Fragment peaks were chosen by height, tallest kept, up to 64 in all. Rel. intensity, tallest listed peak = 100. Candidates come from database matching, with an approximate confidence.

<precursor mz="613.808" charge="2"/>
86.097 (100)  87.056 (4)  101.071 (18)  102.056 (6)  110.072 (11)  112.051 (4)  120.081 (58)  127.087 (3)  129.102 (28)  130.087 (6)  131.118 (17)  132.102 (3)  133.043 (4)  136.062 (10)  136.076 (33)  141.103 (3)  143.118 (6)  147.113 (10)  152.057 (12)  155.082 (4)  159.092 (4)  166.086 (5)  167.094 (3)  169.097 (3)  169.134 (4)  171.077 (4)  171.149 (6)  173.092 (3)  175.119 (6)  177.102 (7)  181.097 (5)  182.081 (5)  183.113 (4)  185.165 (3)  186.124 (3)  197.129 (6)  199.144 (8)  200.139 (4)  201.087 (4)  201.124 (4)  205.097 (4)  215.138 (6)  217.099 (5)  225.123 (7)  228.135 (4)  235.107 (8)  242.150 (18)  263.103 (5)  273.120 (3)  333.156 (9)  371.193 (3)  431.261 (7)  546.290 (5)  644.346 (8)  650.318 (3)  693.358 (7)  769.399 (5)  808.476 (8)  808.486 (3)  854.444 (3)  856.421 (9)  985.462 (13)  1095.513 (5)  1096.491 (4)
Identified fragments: y1 (147.11); y4 (431.26); y5 (546.29); y6 (693.36); y7 (856.42); y8 (985.46); b2 (242.15); b3 (371.19); y1-H2O (129.10); y1-NH3 (130.09); y9-H2O (1095.51); y9-NH3 (1096.49); b2-NH3 (225.12); internal NL-CO (200.14); internal NL (228.14); internal FD-CO (235.11); internal FD (263.10); Imm-L/I (86.10); Imm-N (87.06); Imm-Q (101.07); Imm-E (102.06); Imm-F (120.08); Imm-Y (136.08)
Peptide: LQEYFDGNLK [99%]
Modified residues: none; Calculated monoisotopic mass: 1225.5979 Da; Matched intensity: 62%; Precursor neutral mass: 1225.601 Da; Cleavage: one end was not made by the enzyme; Order taken from the database: L1-Q2, G7-L9

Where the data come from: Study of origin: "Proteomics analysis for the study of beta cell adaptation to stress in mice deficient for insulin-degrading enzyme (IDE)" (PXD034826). organism=Mus musculus. Sample details: strain: NOD; material: pancreatic islets. The enzyme used for digestion was trypsin. Spectra from timsTOF. Fragment peaks have been charge-reduced to 1+ wherever their charge could be determined.